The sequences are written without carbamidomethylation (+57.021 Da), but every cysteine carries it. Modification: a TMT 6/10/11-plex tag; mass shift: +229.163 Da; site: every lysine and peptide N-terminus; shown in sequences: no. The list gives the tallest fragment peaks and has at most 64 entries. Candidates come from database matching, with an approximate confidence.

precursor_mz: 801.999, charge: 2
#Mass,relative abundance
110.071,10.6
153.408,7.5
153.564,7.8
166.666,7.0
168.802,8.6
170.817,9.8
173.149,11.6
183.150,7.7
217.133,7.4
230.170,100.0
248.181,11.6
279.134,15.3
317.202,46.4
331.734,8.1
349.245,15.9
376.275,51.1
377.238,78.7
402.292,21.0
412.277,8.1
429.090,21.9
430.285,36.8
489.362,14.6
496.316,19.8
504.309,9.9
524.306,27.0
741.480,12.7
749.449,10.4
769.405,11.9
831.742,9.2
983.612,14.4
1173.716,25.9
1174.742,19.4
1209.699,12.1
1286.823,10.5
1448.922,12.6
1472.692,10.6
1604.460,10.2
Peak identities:
376.275  y1
489.362  y2
749.449  y4
1173.716  y8
317.202  b1
430.285  b2
741.480  b5
983.612  b7
412.277  b2-H2O
1209.699  b9-H2O
402.292  a2
230.170  whole tag
Candidates: {"SLPITIEMLK": "firm"}
Elemental formula: C68[13C]8H133N13[15N]2O19S; Calculated monoisotopic mass: 1601.9832 Da; Intensity explained: 49%; Backbone bonds with an ion: 7 of 9; Species: Rattus norvegicus

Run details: The sample analysed here came from Rattus norvegicus. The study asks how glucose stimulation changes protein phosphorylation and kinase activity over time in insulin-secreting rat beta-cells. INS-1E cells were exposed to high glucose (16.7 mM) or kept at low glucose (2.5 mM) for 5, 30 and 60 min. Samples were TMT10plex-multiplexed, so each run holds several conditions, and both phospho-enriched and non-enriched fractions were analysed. Recorded for this sample: strain: INS-1E; material: cell lysate; medium: Krebs-Ringer bicarbonate HEPES buffer; multiplexed conditions: high glucose 16.7 mM and low glucose 2.5 mM at 5, 30 and 60 min. Protease: trypsin. Analysis was carried out on LTQ Orbitrap Elite.